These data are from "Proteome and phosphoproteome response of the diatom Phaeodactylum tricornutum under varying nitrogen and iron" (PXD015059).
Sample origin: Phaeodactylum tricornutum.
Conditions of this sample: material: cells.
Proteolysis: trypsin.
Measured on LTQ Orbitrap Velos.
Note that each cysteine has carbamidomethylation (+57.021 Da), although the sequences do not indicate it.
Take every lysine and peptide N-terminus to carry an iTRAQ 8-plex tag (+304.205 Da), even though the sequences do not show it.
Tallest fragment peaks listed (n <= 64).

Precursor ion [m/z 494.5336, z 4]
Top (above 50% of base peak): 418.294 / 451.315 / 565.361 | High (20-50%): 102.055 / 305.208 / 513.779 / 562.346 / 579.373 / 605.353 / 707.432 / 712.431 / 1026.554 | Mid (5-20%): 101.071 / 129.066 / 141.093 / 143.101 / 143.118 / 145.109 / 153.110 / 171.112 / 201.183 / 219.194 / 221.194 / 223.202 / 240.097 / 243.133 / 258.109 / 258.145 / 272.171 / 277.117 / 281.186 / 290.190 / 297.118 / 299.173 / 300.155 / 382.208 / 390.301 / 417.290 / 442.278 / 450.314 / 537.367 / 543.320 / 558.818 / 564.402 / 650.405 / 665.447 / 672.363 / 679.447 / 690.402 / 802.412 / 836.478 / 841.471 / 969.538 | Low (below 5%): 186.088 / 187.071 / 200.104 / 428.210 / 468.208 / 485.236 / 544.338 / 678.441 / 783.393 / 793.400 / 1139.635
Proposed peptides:
1) LFFEQGLEGAQK (99%)
Modified residues: only the fixed ones
Calculated mass: 1974.1036 Da
Precursor error: +0.9 ppm
Share of listed intensity explained: 72%
Backbone bonds with an ion: 11 of 11
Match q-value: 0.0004
Source protein: Violaxanthin deepoxidase (VDE, B7FUR6)
Location: 407-418
Protein's organism: Phaeodactylum tricornutum
Measured neutral mass: 1974.105 Da
Residues the ladder does not order: none
Peak labels: 101.071: imm(Q); 102.055: imm(E); 129.066: GA internal; 143.118: GL-CO internal; 171.112: GL internal; 186.088: QG internal; 187.071: EG internal; 240.097: EQ-H2O internal; 243.133: LE internal; 258.109: EQ internal; 277.117: FE internal; 290.190: y2^2; 300.155: GLE internal; 305.208: cleaved tag; 390.301: a1; 418.294: b1; 428.210: EQGL internal; 451.315: y1; 537.367: a2; 558.818: y8-H2O^2; 562.346: y2-NH3; 565.361: b2; 579.373: y2; 650.405: y3; 690.402: y4-NH3; 707.432: y4; 712.431: b3; 836.478: y5; 841.471: b4; 969.538: b5; 1026.554: b6; 1139.635: b7